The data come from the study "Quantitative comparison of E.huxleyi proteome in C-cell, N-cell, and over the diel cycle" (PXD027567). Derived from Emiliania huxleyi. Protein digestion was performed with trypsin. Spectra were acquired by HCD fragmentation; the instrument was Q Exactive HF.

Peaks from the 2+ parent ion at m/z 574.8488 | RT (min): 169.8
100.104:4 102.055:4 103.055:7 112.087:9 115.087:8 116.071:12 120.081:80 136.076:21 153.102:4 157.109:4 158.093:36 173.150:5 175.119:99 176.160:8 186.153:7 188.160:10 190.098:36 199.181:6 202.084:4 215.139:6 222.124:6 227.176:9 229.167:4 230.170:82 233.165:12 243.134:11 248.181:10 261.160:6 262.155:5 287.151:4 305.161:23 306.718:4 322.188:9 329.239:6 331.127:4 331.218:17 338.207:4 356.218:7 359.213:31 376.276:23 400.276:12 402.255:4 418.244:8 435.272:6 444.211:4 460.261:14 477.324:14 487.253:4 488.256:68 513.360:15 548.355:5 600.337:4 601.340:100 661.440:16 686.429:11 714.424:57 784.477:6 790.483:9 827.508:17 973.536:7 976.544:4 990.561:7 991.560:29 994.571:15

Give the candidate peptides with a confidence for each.
[TMT6plex]-EELLLFR (high)

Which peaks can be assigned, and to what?
Imm-E: 102.055
Imm-R-NH3: 112.087
Imm-F: 120.081
y1-H2O: 157.109
y1-NH3: 158.093
y1: 175.119
internal LL-CO: 199.181
internal EL-CO: 215.139
internal LL: 227.176
intact tag: 230.170
internal LF-CO: 233.165
internal EL: 243.134
internal LF: 261.160
y2-NH3: 305.161
y2: 322.188
internal ELL-H2O: 338.207
internal ELL: 356.218
b1: 359.213
y3-NH3: 418.244
y3: 435.272
a2: 460.261
b2: 488.256
y4: 548.355
b3: 601.340
y5: 661.440
a4: 686.429
b4: 714.424
y6: 790.483
b5: 827.508

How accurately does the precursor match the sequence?
The calculated m/z comes out at 574.8475, for an error of +2.3 ppm.

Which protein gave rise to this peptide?
Light harvesting protein (Lhcf37, R1BGZ8), residues 48 to 54 (other genes whose proteins hold it: 1).

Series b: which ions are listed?
b1, b2, b3, b4 and b5.